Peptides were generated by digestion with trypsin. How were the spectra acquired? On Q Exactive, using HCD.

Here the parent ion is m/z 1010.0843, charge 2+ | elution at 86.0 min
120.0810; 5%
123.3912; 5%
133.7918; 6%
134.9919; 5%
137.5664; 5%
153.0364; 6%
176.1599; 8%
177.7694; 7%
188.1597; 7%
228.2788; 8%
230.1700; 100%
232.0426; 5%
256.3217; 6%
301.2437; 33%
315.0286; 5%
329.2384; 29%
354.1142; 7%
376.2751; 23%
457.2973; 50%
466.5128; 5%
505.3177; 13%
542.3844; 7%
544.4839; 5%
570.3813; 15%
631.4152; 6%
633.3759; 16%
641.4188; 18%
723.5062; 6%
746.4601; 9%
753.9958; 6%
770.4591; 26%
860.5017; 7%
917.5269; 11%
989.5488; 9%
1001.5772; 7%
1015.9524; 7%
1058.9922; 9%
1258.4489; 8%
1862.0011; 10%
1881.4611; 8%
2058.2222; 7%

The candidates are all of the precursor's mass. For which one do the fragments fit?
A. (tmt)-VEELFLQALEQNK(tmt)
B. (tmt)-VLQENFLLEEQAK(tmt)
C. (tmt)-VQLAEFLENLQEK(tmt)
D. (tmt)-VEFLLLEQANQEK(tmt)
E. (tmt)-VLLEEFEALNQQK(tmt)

The answer is C, (tmt)-VQLAEFLENLQEK(tmt). For the b and y ions, the match counts are 3 for A, 3 for B, 12 for C, 4 for D and 2 for E.

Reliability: 0.99
Explained peaks: 120.0810 imm F; 230.1700 cleaved tag; 301.2437 a1; 329.2384 b1; 376.2751 y1; 457.2973 b2; 505.3177 y2; 542.3844 a3; 570.3813 b3; 633.3759 y3; 641.4188 b4; 746.4601 y4; 770.4591 b5; 860.5017 y5; 917.5269 b6; 989.5488 y6